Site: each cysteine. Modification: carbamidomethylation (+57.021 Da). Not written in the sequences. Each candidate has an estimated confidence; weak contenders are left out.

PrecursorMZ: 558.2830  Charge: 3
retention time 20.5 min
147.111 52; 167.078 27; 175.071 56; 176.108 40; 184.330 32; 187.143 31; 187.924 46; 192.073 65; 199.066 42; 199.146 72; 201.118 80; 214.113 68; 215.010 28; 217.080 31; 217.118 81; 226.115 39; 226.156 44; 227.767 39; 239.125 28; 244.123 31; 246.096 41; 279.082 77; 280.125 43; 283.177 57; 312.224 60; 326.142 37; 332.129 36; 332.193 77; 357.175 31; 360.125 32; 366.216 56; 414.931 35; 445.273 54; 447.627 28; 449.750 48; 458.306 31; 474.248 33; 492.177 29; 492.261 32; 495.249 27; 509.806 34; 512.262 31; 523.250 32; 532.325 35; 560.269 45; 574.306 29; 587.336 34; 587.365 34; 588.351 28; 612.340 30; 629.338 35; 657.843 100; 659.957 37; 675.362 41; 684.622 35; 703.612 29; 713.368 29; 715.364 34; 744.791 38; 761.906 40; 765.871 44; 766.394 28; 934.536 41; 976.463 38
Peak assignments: y11++ (657.84) | y3 (332.19) | y4 (445.27) | y1 (147.11) | y13++ (765.87) | y6 (675.36) | b3-H2O (226.12) | y8 (976.46) | y12++ (715.36) | b3 (244.12) | y5 (574.31)
Possible sequences:
- AATDPKLDWTELGQK: 0.99
Mods: none
Calculated monoisotopic mass: 1671.8468 Da
Error: -11.7 ppm
Share of listed intensity explained: 20%
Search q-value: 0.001
Neutral mass: 1671.827 Da
Order not fixed by the main ion series: P5-L7, D8-W9, G13-Q14

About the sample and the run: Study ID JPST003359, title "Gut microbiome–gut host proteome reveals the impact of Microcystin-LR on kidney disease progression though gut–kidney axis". Peptides were generated by digestion with trypsin.